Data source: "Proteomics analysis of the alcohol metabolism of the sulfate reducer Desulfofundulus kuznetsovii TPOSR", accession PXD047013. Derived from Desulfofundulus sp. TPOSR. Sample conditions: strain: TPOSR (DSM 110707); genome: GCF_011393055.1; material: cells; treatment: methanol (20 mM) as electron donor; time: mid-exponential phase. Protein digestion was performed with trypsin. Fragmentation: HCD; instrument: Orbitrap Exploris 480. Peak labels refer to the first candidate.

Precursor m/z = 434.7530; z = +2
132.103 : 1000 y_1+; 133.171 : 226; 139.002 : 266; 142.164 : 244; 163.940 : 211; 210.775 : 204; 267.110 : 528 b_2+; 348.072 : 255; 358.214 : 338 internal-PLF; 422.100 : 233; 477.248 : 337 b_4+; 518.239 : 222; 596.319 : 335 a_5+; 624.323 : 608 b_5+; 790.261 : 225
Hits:
1) EHPLFIL (95%)
Modified residues: none; Molecular formula: C43H65N9O10; Mass error: +6.9 ppm; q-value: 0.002